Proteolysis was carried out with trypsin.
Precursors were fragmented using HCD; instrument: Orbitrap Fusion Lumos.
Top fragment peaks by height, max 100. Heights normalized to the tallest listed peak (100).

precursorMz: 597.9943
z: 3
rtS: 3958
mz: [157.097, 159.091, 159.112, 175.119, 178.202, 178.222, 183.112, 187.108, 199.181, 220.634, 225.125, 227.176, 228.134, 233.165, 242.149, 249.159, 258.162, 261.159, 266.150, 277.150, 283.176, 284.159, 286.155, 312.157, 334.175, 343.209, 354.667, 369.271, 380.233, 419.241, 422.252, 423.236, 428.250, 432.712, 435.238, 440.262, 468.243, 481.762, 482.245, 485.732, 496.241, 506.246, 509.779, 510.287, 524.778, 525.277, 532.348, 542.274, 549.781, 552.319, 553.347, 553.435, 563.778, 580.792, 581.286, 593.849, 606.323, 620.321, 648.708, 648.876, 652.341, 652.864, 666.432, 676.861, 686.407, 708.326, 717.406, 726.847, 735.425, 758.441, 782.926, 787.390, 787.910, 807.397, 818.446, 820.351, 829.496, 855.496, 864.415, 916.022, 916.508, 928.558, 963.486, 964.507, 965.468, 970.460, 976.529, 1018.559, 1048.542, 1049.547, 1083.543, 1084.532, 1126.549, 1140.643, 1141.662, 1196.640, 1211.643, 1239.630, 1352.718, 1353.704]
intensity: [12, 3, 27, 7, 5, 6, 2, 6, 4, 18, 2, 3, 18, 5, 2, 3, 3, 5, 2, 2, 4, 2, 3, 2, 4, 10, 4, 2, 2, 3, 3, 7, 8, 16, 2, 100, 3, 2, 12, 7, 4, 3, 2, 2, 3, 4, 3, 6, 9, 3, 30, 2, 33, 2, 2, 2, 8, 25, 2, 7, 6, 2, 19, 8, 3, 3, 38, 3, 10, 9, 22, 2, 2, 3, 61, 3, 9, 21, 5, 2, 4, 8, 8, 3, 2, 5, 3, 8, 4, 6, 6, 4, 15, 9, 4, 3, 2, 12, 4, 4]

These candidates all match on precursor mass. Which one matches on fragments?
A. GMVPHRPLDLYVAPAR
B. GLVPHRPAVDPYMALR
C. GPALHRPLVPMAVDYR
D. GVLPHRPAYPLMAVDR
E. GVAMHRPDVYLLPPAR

Pick E, GVAMHRPDVYLLPPAR. Matched b and y ions by option: 2 for A, 2 for B, 2 for C, 4 for D and 26 for E.

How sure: 0.99
Fragment matches: b2 (157.10), y1 (175.12), int. LL-CO (199.18), y4++ (220.63), int. LL (227.18), b3 (228.13), int. PPA (266.15), int. PDV (312.16), y3 (343.21), y4-H2O (422.25), y4-NH3 (423.24), b8++ (432.71), y4 (440.26), b9++ (482.25), int. HRPD (506.25), y5 (553.35), b10++ (563.78), b11++ (620.32), y11++ (648.88), b6 (652.34), y6 (666.43), b12++ (676.86), y12++ (717.41), y13++ (782.93), y14++ (818.45), y7 (829.50), b8 (864.42), y8 (928.56), b9 (963.49), b10 (1126.55), y10 (1140.64), a11 (1211.64), b11 (1239.63), b12 (1352.72)